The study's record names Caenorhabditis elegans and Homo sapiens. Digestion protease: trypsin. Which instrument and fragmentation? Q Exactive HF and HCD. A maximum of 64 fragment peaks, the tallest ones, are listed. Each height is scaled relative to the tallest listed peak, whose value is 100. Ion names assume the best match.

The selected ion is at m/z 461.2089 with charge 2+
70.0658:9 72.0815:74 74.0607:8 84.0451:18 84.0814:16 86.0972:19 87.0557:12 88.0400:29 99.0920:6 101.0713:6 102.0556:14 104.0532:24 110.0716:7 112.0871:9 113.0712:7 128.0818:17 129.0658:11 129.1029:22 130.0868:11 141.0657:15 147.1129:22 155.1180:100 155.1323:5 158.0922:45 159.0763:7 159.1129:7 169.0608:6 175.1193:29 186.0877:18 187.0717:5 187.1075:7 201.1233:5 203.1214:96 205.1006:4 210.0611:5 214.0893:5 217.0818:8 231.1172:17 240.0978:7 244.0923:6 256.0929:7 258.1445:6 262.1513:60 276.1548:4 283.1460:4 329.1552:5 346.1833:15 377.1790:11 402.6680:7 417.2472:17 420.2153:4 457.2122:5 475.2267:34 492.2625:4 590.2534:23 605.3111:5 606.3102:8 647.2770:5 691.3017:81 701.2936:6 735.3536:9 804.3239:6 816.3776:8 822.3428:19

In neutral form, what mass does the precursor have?
920.403 Da, obtained as 2 × (m/z − 1.00728).

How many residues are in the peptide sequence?
It has 8 residues.

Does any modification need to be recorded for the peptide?
Modifications to report: none.

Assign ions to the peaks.
175.1193 = y1 +R, 346.1833 = y3 +NG, 475.2267 = y4 +E, 590.2534 = y5 +D, 691.3017 = y6 +T, 822.3428 = y7 +M, 231.1172 = b2 +VM, 158.0922 = y1-NH3, 329.1552 = y3-NH3, 457.2122 = y4-H2O, 402.6680 = y7-H2O(2+), 203.1214 = a2, 217.0818 = internal TD, 244.0923 = internal EN, 72.0815 = immonium V, 74.0607 = immonium T, 84.0451 = immonium E-H2O, 87.0557 = immonium N, 88.0400 = immonium D, 102.0556 = immonium E, 104.0532 = immonium M, 112.0871 = immonium R-NH3

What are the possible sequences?
VMTDENGR, very high

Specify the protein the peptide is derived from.
Polyadenylate-binding protein (Q17350, Caenorhabditis elegans), residues 348 to 355 (not unique: other genes encoding it, 1).

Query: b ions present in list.
b2.